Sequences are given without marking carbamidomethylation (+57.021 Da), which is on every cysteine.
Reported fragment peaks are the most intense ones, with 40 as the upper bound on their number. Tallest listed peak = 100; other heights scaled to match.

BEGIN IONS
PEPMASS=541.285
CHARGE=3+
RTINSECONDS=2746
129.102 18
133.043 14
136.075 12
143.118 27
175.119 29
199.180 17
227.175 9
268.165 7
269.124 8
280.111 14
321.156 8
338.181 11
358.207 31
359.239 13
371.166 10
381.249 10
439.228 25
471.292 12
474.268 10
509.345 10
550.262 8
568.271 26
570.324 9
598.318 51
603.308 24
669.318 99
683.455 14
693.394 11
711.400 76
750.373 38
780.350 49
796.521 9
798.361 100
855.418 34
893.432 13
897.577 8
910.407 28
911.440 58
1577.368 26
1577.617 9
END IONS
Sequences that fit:
1. SDKGPILLETETYR (99%)
Mods: none | Molecular formula: C71H116N18O25 | Calculated monoisotopic mass: 1620.8359 Da | Stretches of unproven order: S1-I6
Peak assignments:
136.075  Y immonium
175.119  y1
199.180  internal IL-CO
227.175  internal IL
268.165  internal GPI
321.156  y2-NH3
338.181  y2
381.249  internal GPIL
439.228  y3
550.262  y4-H2O
568.271  y4
570.324  a6
598.318  b6
669.318  y5
693.394  b7-H2O
711.400  b7
780.350  y6-H2O
798.361  y6
893.432  y7-H2O
911.440  y7
Further peaks fit a co-eluting peptide: AVCFEDIAR (2+, m/z 540.76): y3 359.239, y4 474.268, y5 603.308, y6 750.373, y7 910.407

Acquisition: This one is from Schistosoma mansoni. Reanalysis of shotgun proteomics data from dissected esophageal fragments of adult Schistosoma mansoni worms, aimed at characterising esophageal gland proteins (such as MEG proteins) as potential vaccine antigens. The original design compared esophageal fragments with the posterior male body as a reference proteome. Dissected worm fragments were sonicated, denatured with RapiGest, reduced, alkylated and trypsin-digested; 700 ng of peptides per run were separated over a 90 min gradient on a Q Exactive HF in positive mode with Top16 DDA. The sample: material: esophageal fragment of adult worm; time: adult, 45 days after mouse infection. Protease: trypsin. Acquired on Q Exactive HF.